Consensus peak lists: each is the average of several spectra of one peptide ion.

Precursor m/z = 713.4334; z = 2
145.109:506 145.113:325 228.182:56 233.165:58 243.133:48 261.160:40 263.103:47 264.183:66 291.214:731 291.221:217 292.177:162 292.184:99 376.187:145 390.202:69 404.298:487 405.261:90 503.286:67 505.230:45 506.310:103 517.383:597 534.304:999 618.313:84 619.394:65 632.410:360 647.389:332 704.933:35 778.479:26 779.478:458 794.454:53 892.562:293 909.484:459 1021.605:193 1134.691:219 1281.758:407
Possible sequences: {"(itraq4)-FLEIFDIIK(itraq4)": 0.99}
Modified residues: an iTRAQ 4-plex tag on the N-terminus and an iTRAQ 4-plex tag on K9
Calculated mass: 1424.8523 Da
Order taken from the database: none
Interpreted peaks: 291.214 = y1, 404.298 = y2, 517.383 = y3, 632.410 = y4, 779.478 = y5, 892.562 = y6, 1021.605 = y7, 1134.691 = y8, 292.177 = b1, 405.261 = b2, 534.304 = b3, 647.389 = b4, 794.454 = b5, 909.484 = b6, 264.183 = a1, 506.310 = a3, 619.394 = a4, 233.165 = int(IF-CO), 243.133 = int(LE), 261.160 = int(IF), 263.103 = int(FD), 376.187 = int(IFD), 390.202 = int(EIF), 503.286 = int(LEIF), 505.230 = int(EIFD), 145.109 = cleaved tag

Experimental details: Sample source (organism): Plasmodium falciparum. The fragmentation method was HCD.